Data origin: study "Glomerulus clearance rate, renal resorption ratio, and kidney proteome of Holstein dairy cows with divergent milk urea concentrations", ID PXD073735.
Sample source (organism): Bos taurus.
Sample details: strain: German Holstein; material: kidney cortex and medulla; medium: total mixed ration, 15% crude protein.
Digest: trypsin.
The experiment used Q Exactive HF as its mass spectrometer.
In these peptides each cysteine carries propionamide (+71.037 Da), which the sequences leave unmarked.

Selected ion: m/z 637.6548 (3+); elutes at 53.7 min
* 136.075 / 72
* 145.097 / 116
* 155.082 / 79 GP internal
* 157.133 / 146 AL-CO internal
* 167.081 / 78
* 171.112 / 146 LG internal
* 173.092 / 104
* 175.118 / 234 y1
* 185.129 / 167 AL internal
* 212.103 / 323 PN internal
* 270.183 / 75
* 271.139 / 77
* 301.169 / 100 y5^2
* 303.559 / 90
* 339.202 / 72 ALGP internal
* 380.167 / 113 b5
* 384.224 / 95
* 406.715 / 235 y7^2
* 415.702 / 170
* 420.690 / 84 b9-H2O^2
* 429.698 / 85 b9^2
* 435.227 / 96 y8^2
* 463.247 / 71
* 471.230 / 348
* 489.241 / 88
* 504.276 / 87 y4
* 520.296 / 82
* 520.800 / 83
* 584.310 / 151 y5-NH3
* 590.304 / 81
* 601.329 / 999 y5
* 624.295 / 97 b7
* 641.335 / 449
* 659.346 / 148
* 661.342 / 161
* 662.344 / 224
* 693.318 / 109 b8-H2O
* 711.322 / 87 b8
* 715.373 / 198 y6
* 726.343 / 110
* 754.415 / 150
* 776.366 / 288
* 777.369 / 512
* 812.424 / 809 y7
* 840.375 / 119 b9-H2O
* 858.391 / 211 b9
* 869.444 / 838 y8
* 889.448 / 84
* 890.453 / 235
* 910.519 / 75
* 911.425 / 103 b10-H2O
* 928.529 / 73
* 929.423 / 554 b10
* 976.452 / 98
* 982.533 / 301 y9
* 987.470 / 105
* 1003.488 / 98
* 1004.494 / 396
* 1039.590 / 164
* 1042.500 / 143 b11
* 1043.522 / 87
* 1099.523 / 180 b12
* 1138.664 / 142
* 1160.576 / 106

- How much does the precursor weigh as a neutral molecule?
  That works out to 1909.943 Da: (m/z − 1.00728) × 3.

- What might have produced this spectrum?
  AGGHGPFSFALGPNPTVQ[Deamidated]R
Chance of being right: 95%
Also possible: none